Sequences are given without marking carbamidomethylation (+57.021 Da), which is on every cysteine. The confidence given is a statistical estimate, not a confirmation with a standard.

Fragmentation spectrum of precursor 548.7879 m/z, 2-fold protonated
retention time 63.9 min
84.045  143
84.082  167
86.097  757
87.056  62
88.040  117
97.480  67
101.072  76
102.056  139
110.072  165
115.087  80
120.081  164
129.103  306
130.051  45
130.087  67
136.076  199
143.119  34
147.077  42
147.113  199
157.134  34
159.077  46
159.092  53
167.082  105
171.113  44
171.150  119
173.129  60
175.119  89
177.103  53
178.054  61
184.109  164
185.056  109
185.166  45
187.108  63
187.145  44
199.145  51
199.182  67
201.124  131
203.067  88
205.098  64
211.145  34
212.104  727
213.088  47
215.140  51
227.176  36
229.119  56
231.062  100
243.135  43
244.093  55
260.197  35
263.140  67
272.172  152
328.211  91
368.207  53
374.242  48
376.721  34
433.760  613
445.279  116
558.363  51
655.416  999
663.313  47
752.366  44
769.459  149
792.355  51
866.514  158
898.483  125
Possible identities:
1) DDPNPLANLK, probability 99%
Mods: none
Monoisotopic mass: 1095.5560 Da
Mass error: +4.7 ppm
Matched intensity: 62%
Cleavages seen: 8 of 9
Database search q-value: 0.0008
Precursor neutral mass: 1095.561 Da
Identified fragments:
84.082 → immonium K-NH3
86.097 → immonium L/I
87.056 → immonium N
88.040 → a1
129.103 → y1-H2O
130.087 → y1-NH3
147.113 → y1
184.109 → internal PN-CO
203.067 → a2
211.145 → internal PL
212.104 → internal PN
213.088 → internal DP
231.062 → b2
260.197 → y2
328.211 → y6 2+
374.242 → y3
376.721 → y7-NH3 2+
433.760 → y8 2+
445.279 → y4
558.363 → y5
655.416 → y6
769.459 → y7
866.514 → y8

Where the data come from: Enzymatic digestion was performed using trypsin. The fragmentation method was HCD, and the measurements were made on Q Exactive.